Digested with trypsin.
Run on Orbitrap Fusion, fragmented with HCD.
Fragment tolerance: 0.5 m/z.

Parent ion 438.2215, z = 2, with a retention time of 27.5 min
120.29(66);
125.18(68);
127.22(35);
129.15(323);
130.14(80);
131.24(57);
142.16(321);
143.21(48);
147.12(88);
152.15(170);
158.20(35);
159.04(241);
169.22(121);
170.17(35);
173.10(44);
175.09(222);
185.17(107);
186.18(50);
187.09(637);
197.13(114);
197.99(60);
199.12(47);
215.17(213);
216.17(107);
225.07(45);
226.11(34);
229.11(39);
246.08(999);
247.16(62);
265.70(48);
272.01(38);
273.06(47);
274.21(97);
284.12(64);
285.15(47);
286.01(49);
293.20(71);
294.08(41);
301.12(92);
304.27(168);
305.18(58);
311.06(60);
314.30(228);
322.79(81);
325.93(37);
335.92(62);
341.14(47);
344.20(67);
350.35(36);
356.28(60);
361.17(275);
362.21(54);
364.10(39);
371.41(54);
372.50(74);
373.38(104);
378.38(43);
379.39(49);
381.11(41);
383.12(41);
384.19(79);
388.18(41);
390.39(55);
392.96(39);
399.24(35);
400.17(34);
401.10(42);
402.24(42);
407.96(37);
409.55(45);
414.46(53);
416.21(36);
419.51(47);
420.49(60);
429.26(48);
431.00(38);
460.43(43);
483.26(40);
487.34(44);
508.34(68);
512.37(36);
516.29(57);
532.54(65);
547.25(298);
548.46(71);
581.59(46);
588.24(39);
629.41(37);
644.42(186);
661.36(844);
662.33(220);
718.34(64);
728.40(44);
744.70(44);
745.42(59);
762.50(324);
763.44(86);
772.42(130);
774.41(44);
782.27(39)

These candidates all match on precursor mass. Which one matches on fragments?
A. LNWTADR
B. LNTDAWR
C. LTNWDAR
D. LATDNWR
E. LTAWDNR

The answer is C, LTNWDAR. How many b and y ions match? 4 for A, 5 for B, 8 for C, 6 for D and 5 for E.

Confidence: 0.99
Peak annotations: y2 246.08 | y5 661.36 | a2 187.09 | y6 762.50 | y4 547.25 | y3 361.17 | imm. W 159.04 | y1 175.09 | y5 iso1 662.33 | b2 215.17 | b2-H2O 197.13 | y4 2+ 274.21 | a3 301.12 | y6 iso1 763.44 | y3 iso1 362.21 | y2-NH3 229.11